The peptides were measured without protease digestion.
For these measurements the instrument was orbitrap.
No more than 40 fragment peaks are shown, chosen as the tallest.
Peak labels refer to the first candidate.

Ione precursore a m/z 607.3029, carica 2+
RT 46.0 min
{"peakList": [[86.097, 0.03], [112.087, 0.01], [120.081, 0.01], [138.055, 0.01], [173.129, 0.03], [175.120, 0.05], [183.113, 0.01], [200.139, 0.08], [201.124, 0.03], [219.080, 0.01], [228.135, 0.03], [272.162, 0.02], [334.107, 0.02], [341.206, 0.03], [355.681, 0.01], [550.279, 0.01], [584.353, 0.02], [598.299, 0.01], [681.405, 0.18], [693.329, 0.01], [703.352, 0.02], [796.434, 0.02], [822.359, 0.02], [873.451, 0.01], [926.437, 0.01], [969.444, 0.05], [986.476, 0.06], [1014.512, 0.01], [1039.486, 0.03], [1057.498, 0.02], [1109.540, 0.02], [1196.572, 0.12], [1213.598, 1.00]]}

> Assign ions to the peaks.
y1 at 175.12, y5²⁺ at 355.68, y7 at 986.48, y8²⁺ at 550.28, b2 at 228.14, b8 at 1039.49, y5-NH3 at 693.33, y7-NH3 at 969.44, a2 at 200.14, precursor-H2O²⁺ at 598.30, precursor at 1213.60, immonium L/I at 86.10, immonium R-NH3 at 112.09, immonium F at 120.08

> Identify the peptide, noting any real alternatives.
1. NIFEESYRR | 0.99
Probable co-eluting peptide: SLAM(ox)DPPVVNR (2+, m/z 607.81): b2 at 201.12, b3 at 272.16, y5 at 584.35, y6 at 681.41, y7 at 796.43